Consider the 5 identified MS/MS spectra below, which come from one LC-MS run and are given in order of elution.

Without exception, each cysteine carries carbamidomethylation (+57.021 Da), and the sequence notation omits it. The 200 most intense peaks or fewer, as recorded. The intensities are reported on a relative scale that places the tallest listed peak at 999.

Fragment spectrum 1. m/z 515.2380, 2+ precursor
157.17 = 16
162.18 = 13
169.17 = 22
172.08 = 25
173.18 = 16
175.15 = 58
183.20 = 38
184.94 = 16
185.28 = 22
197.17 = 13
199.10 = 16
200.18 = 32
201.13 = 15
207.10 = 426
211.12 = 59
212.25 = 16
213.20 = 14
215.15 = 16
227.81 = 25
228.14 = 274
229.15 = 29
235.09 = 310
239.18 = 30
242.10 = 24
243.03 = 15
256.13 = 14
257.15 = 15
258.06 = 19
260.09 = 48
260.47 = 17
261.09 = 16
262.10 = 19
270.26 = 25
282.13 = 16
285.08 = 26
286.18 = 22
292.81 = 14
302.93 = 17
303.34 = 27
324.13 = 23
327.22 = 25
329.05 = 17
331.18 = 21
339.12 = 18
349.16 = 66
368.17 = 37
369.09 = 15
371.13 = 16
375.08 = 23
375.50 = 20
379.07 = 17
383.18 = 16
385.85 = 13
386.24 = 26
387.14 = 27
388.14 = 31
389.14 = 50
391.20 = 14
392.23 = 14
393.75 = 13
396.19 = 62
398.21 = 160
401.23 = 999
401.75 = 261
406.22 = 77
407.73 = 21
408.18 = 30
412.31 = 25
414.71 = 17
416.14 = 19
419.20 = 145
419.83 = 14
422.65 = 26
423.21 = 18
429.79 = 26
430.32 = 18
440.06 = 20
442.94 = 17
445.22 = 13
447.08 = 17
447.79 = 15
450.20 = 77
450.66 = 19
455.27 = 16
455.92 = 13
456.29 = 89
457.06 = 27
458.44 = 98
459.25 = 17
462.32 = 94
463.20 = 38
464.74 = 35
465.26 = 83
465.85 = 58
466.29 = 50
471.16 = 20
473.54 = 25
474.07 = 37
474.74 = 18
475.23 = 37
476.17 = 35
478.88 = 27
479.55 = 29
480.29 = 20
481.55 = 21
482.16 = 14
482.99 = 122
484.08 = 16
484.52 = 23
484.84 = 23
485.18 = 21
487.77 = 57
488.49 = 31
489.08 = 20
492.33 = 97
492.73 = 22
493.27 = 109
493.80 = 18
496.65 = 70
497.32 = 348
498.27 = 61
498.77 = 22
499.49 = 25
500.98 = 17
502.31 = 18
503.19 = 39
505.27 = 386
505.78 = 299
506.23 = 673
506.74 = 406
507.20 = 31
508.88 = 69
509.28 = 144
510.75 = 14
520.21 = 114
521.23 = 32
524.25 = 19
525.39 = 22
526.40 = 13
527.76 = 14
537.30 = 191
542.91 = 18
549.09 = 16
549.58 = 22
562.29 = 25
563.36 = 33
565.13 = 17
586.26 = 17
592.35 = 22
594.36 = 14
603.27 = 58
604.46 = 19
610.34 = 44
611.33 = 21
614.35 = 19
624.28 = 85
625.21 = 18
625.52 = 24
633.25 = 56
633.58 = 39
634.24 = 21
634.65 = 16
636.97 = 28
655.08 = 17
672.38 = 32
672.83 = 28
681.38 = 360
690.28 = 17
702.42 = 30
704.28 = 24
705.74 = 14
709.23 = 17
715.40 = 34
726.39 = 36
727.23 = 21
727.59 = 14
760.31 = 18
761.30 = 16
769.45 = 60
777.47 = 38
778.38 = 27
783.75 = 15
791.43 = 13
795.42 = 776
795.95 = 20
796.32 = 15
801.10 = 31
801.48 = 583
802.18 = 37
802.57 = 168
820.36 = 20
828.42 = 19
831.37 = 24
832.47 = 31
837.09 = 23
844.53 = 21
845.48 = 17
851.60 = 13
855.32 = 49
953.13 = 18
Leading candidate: SFNGSSFQR (firm)
Cleavages seen: 6 of 8; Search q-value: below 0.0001; Protein match: Uncharacterized protein (AB1Y20_019340, A0AB34JRH1)
Labelled peaks: y1 175.15, a2 207.10, b2 235.09, b3-H2O 331.18, b3 349.16, y7++ 398.21, b4 406.22, y3 450.20, a5 465.26, b5 493.27, precursor-H2O++ 506.23, y4-NH3 520.21, y4-NH3 M+1 521.23, y4 537.30, b6-H2O 562.29, y5 624.28, y5 M+1 625.21, y6 681.38, y7 795.42, b8 855.32

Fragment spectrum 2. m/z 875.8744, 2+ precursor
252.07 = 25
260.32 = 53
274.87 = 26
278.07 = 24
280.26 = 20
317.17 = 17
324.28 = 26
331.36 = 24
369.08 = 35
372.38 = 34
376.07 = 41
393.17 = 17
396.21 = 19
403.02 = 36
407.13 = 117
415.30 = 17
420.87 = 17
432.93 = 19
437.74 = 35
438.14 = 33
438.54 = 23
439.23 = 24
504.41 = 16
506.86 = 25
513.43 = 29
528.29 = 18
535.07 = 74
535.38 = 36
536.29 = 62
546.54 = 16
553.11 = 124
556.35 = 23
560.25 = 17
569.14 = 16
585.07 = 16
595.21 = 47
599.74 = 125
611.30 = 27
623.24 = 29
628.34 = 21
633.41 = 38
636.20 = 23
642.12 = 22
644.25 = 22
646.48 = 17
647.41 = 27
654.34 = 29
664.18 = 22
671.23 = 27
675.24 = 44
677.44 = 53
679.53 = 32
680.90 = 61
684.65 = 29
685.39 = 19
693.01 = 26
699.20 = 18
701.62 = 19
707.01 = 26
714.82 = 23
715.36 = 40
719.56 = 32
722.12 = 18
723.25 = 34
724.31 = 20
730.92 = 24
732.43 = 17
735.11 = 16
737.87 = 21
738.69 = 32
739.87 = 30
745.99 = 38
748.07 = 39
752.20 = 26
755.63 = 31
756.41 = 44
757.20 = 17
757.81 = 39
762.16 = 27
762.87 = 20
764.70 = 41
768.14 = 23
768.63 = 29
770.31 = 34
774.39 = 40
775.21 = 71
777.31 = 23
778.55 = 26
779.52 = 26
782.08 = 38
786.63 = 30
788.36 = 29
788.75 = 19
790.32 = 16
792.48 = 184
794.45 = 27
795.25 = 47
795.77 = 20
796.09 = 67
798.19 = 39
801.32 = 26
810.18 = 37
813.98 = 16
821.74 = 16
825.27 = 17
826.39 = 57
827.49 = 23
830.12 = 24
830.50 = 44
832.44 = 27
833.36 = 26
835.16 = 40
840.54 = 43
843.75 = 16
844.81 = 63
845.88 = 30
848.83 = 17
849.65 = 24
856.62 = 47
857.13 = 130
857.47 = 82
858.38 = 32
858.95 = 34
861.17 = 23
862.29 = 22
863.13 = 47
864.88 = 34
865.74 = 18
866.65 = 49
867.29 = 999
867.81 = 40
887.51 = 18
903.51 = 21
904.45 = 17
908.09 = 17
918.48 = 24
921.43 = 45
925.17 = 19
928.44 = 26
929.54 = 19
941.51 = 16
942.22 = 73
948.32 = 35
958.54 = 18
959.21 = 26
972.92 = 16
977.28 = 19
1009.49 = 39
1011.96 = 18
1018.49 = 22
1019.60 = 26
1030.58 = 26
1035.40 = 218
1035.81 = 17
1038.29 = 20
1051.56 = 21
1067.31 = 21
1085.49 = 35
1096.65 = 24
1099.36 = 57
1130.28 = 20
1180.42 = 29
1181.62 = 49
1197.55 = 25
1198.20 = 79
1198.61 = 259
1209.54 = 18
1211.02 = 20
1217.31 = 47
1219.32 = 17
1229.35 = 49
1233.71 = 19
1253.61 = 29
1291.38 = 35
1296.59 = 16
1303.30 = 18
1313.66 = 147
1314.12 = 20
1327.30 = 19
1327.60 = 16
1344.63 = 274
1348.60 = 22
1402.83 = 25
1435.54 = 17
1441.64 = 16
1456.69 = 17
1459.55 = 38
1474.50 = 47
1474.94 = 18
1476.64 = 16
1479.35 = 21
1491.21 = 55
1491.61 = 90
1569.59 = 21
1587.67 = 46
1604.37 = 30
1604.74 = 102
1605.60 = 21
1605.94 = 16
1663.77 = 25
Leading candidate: CNYDYNENRDFLK (firm)
Cleavages seen: 8 of 12; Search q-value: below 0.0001; Protein match: Uncharacterized protein (AB1Y20_008974, A0AB34K2I1)
Labelled peaks: y2 260.32, y3 407.13, b3 438.14, b4 553.11, y9++ 599.74, y6 792.48, precursor-H2O++ 867.29, y7-H2O 903.51, y7 921.43, y8 1035.40, y9 1198.61, y10 1313.66, b10 1344.63, b11 1491.61, b12-NH3 1587.67, b12 1604.74, b12 M+1 1605.60

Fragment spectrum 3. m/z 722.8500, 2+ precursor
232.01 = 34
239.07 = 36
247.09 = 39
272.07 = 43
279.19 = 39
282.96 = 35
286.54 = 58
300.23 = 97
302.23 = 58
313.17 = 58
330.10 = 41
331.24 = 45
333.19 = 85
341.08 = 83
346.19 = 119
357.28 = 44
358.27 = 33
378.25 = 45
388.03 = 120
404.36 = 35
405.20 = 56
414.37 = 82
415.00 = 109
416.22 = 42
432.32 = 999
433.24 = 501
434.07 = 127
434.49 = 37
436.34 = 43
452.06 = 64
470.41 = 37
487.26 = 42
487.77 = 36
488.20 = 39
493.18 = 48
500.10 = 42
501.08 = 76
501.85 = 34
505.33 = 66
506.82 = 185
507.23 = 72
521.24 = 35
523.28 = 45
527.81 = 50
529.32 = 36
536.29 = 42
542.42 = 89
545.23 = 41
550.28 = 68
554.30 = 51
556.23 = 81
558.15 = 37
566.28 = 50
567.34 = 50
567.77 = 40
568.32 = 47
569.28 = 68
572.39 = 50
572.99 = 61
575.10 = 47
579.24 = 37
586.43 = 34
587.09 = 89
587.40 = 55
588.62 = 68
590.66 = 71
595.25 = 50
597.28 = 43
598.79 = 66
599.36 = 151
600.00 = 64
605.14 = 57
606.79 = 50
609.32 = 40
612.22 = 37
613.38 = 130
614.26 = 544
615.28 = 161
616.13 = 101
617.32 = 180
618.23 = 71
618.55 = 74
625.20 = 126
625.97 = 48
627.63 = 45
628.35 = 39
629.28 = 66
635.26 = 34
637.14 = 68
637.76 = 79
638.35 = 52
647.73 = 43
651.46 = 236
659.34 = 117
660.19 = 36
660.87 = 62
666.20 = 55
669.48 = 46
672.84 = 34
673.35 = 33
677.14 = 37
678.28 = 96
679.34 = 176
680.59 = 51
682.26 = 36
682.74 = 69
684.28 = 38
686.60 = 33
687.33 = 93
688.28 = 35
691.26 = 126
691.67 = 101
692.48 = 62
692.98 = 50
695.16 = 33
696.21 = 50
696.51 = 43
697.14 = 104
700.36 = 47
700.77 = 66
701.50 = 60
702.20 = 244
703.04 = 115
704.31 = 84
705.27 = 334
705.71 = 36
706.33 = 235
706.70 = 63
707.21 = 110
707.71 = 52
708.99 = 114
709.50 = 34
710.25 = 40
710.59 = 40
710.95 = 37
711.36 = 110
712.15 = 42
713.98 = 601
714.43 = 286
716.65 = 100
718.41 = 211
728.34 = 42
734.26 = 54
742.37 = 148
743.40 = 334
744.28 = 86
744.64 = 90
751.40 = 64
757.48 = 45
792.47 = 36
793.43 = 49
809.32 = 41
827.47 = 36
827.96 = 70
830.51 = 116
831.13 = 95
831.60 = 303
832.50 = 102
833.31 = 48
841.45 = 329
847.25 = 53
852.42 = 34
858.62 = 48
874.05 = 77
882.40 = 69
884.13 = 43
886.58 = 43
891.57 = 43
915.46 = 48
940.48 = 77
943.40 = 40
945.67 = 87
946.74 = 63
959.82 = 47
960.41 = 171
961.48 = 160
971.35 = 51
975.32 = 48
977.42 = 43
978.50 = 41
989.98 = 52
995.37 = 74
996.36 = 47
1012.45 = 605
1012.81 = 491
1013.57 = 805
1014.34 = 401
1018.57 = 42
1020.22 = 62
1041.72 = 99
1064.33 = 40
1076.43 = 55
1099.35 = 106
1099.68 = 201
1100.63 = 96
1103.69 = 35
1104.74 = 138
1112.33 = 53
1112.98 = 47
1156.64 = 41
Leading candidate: MDVSPGDPTLPSTK (good)
Cleavages seen: 6 of 13; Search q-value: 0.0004; Protein match: Aldehyde dehydrogenase domain-containing protein (AB1Y20_019788, A0AB34JST0)
Labelled peaks: b2 247.09, b3 346.19, y4-H2O 414.37, y4 432.32, y10++ 506.82, b6-H2O 569.28, b6 587.40, b7 702.20, b7 M+1 703.04, precursor-H2O++ 713.98, y7 743.40, y7 M+1 744.28, y10 1012.45, b10 1013.57, y11 1099.68, y11 M+1 1100.63

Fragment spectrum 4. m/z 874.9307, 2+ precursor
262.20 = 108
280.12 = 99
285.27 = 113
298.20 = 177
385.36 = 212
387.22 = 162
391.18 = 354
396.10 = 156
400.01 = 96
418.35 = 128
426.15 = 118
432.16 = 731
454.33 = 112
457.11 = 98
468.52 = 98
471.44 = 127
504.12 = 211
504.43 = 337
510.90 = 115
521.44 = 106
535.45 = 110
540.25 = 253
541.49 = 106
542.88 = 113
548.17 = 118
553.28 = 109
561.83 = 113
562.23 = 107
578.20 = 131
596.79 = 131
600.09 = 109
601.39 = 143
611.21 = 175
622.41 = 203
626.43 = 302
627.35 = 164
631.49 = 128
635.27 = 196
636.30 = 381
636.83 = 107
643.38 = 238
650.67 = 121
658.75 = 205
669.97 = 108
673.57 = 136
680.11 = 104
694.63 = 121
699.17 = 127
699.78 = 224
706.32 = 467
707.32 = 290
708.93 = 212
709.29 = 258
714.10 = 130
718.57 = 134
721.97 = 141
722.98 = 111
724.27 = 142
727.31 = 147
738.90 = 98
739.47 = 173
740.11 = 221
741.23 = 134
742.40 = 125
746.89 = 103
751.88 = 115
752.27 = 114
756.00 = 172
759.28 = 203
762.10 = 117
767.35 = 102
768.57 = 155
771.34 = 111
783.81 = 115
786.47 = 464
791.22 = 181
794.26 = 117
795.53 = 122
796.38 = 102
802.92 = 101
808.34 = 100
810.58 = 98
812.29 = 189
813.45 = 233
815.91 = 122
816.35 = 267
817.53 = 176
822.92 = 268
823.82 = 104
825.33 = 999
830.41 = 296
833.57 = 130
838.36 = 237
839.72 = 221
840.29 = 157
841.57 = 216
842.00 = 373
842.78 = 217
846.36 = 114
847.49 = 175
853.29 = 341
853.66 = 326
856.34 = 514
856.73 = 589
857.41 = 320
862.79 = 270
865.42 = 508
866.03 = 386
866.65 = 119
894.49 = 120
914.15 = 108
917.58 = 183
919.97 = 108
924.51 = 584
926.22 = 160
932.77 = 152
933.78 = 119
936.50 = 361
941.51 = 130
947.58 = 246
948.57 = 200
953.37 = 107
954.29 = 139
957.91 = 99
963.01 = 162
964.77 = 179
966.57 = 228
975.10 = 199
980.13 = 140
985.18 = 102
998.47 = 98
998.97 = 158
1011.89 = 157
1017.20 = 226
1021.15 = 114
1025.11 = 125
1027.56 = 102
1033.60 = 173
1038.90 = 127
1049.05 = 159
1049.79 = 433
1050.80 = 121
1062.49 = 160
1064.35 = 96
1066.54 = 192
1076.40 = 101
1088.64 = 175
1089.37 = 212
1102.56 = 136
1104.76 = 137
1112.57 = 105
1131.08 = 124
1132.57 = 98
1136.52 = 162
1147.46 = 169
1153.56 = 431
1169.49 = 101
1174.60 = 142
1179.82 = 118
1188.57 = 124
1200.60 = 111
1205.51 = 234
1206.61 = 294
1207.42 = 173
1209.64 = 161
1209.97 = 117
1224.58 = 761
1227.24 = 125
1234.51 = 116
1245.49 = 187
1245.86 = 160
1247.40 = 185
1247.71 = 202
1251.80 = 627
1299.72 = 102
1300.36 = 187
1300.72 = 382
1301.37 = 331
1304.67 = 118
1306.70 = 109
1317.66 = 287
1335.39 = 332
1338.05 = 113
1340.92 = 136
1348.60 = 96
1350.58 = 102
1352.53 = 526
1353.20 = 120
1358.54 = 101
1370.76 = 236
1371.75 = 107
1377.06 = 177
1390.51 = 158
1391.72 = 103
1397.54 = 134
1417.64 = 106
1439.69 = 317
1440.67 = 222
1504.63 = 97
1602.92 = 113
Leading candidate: VPLSQANDAFAMIESR (firm)
Cleavages seen: 11 of 15; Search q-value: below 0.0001; Protein match: Enoyl reductase (ER) domain-containing protein (AB1Y20_000384, A0AB34K8X8)
Labelled peaks: y2 262.20, y3 391.18, y4 504.43, y5 635.27, y6 706.32, b8 825.33, y7 853.29, precursor-H2O++ 866.03, y8 924.51, y10 1153.56, y11 1224.58, b12 1245.49, y12 1352.53, b13 1358.54, y13 1439.69, y13 M+1 1440.67

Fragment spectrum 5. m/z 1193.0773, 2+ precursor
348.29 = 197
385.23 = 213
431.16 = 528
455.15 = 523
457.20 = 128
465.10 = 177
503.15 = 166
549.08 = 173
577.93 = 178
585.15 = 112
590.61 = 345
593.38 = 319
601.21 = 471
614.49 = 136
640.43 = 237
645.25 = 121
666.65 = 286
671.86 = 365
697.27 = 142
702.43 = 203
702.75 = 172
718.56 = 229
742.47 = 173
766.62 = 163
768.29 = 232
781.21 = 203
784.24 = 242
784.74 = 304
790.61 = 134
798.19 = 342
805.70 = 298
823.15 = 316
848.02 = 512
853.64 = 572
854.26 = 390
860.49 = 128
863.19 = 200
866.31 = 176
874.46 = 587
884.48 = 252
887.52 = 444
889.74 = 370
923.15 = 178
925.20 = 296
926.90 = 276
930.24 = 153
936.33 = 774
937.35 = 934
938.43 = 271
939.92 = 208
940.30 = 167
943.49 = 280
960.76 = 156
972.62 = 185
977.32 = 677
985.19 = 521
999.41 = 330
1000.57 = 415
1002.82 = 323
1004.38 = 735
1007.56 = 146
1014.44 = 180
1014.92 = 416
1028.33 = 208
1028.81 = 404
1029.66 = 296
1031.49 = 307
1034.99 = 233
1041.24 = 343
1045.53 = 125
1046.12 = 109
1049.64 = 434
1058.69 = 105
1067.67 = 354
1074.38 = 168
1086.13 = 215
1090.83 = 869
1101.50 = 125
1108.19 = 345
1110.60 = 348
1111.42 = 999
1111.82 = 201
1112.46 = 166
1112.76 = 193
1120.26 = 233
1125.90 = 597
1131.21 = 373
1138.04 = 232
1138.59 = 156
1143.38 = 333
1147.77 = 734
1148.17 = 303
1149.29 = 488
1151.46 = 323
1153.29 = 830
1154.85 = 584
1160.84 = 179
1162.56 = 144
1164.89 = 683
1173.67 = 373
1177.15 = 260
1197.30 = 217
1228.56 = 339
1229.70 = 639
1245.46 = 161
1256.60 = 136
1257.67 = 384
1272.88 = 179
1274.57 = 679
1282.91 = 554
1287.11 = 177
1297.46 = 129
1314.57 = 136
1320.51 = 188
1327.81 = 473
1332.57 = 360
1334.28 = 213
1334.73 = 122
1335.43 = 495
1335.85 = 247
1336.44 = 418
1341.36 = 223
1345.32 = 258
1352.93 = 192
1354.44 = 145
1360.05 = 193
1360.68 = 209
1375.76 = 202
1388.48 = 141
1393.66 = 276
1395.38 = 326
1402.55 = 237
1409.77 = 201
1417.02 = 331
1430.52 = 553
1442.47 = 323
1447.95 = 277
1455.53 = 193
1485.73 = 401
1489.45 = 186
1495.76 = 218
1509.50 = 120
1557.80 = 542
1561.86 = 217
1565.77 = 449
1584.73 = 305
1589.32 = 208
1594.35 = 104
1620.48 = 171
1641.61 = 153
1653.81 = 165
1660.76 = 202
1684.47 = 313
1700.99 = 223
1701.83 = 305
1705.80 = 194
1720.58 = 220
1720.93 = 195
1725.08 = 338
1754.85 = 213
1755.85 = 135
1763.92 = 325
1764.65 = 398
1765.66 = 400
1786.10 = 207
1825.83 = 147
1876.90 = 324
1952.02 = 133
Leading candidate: IPFYGSYTETDPAQIAAEGVQK (good)
Cleavages seen: 10 of 21; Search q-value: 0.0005; Protein match: Signal recognition particle 54 kDa protein (AB1Y20_014836, A0AB34JYV0)
Labelled peaks: y4 431.16, b4-H2O 503.15, y7 702.43, y9 943.49, y10 1014.44, b9 1058.69, y11 1111.42, b11-H2O 1256.60, b11 1274.57, y13 1327.81, b13 1442.47, y15 1557.80, y16 1720.93, b16 1754.85, b16 M+1 1755.85, b17 1825.83

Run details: Species of origin: Prymnesium parvum. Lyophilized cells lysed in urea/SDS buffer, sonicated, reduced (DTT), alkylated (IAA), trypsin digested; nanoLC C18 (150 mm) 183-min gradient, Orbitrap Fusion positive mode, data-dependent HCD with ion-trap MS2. Sample conditions: strain: 12B1; material: lyophilized cell pellet; extract: tryptic peptides (urea/SDS lysate). Protease: trypsin. The spectra come from Orbitrap Fusion, and fragmentation was by CID. Fragment m/z values are accurate only to about 0.5.